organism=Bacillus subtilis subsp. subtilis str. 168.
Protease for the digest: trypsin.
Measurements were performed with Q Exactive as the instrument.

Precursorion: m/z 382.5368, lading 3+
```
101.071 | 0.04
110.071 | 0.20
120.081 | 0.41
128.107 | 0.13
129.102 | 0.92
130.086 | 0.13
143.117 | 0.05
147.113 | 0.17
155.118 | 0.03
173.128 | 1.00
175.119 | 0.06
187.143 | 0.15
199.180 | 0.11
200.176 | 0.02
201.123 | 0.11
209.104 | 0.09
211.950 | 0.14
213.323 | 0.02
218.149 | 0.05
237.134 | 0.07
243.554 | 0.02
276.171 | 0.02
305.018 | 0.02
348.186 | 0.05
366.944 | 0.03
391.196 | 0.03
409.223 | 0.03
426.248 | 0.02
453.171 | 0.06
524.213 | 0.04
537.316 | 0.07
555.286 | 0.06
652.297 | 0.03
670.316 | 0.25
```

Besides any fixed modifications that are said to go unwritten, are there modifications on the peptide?
No, nothing to report.

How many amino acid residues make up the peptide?
Length: 10 residues.

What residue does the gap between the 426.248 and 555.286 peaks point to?
The two peaks differ by 129.038; this matches glutamate (E), residue mass 129.043.

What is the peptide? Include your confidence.
SIFKDEAHAK - very strong

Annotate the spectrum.
ion	m/z
y1	147.113
y2	218.149
y4	426.248
y5	555.286
y6	670.316
b2	201.123
b3	348.186
y1-H2O	129.102
y1-NH3	130.086
y4-NH3	409.223
y6-H2O	652.297
y7-NH3++	391.196
a2	173.128
int. AH	209.104
int. FK	276.171
int. DEAH	453.171
imm(H)	110.071
imm(F)	120.081